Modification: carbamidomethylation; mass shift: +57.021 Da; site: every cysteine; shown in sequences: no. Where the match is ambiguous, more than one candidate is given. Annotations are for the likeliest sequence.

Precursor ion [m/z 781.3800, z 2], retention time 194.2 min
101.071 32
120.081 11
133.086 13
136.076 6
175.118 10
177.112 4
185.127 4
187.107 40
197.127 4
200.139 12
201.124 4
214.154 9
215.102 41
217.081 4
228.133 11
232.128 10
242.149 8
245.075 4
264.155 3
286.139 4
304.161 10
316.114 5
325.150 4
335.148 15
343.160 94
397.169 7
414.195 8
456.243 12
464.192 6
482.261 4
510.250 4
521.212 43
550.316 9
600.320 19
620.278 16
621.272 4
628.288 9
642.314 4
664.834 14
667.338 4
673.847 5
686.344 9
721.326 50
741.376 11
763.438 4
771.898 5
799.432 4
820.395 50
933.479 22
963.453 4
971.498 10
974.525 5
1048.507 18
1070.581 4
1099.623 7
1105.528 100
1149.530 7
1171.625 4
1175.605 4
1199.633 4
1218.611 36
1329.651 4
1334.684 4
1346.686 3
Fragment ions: y1 +R at 175.12, y2 +C at 335.15, y3 +E at 464.19, y4 +G at 521.21, y5 +V at 620.28, y6 +T at 721.33, y7 +V at 820.40, y8 +I at 933.48, y9 +D at 1048.51, y10 +G at 1105.53, y11 +I at 1218.61, b2 +DV at 215.10, b3 +Q at 343.16, b4 +I at 456.24, b6 +GD at 628.29, b7 +I at 741.38, y12-NH3 at 1329.65, y12-H2O 2+ at 664.83, b3-H2O at 325.15, a2 at 187.11, int. VQ-CO at 200.14, int. VT at 201.12, int. QI-CO at 214.15, int. VQ at 228.13, int. QI at 242.15, int. IGD at 286.14, int. QIGD at 414.20, immonium Q at 101.07
Peptide call: DVQIGDIVTVGECR isolated at M+1 - strong
Mods: only the fixed ones | Calculated mass: 1559.7614 Da | Intensity explained: 76% | Cleavages seen: 12 of 13 | From protein: Small ribosomal subunit protein uS17 (RPS11, P62280) | Position in protein: 119-132 | Taxon: Homo sapiens | Neutral mass: 1560.745 Da (M+1 peak)

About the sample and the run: In terms of species, the sample is from Homo sapiens. Peptides were produced with trypsin as the protease. Fragmented using HCD.